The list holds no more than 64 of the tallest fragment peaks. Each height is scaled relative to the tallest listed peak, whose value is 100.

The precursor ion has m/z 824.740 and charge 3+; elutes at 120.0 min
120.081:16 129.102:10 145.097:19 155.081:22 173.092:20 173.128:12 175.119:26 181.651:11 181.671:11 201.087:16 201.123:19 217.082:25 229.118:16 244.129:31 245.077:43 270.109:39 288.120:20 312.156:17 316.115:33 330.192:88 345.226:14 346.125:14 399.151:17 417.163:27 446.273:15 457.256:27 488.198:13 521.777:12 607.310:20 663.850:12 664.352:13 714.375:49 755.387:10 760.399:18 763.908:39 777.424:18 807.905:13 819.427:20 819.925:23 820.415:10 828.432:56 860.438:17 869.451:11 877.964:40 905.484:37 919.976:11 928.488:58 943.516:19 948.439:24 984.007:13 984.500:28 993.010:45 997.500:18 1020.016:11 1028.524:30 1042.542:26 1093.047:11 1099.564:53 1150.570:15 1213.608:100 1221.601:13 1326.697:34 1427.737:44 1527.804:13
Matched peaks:
- 175.119: y1 +R
- 345.226: y3 +GL
- 446.273: y4 +T
- 777.424: y6 +W[+31.9898]L
- 905.484: y7 +Q
- 1042.542: y8 +H
- 521.777: y8++
- 1099.564: y9 +G
- 1213.608: y10 +N
- 607.310: y10++
- 1326.697: y11 +I
- 663.850: y11++
- 1427.737: y12 +T
- 714.375: y12++
- 763.908: y13++ +V
- 828.432: y14++ +E
- 877.964: y15++ +V
- 928.488: y16++ +T
- 993.010: y17++ +E
- 1028.524: y18++ +A
- 1093.047: y19++ +E
- 1150.570: y20++ +D
- 173.092: b2 +AT
- 288.120: b3 +D
- 417.163: b4 +E
- 488.198: b5 +A
- 760.399: y6-NH3
- 755.387: y13-NH3++
- 819.427: y14-H2O++
- 819.925: y14-NH3++
- 869.451: y15-NH3++
- 919.976: y16-NH3++
- 984.007: y17-H2O++
- 984.500: y17-NH3++
- 1020.016: y18-NH3++
- 155.081: b2-H2O
- 270.109: b3-H2O
- 399.151: b4-H2O
- 145.097: a2
- 173.128: internal-TV-CO
- 201.087: internal-EA
- 201.123: internal-TV
- 217.082: internal-TD
- 229.118: internal-VE
- 245.077: internal-DE
- 316.115: internal-DEA
- 346.125: internal-TDE
- 664.352: y11++ 13C
Possible identities:
- ATDEAETVEVTINGHQW[+31.9898]LTGLR	90%
Calculated monoisotopic mass: 2471.1928 Da | Explained intensity: 79% | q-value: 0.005 | Protein: ESX-1 secretion-associated protein EspL (espL, P9WJB9) | Location: 38-59 | Observed mass: 2471.198 Da

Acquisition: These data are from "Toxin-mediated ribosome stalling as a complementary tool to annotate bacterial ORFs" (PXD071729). Sampled organism(s): Mycobacterium tuberculosis H37Rv. Proteins were digested with trypsin. The instrument in this experiment was Orbitrap Eclipse.